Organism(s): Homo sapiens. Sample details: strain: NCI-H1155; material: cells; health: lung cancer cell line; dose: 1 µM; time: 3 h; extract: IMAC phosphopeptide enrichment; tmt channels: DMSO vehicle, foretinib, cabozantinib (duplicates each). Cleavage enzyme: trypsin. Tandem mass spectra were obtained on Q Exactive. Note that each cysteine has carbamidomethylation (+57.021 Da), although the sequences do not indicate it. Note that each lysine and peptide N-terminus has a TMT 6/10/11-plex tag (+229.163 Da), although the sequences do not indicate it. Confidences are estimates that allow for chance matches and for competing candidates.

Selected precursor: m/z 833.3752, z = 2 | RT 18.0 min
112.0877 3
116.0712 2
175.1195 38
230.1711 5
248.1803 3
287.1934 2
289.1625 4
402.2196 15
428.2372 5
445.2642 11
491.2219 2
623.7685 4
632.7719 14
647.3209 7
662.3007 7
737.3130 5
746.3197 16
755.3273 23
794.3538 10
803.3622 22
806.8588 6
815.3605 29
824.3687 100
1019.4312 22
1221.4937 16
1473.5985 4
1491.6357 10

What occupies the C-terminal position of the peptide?
R (arginine).

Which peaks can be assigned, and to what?
y_1 +R = 175.1195 | y_3 +NR = 445.2642 | y_5 +SD = 647.3209 | y_10^2 = 632.7719 | b_1 +G = 287.1934 | b_2 +D = 402.2196 | b_4 +ME = 662.3007 | b_7 +QND = 1019.4312 | b_9 +SD = 1221.4937 | b_11 +NR = 1491.6357 | b_11^2 = 746.3197 | y_3-NH3 = 428.2372 | y_10-H2O^2 = 623.7685 | b_11-H2O^2 = 737.3130 | precursor-H2O^2 = 824.3687 | imm R-NH3 = 112.0877 | cleaved tag = 230.1711

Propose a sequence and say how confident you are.
GDMEQNDSDNRR (0.99)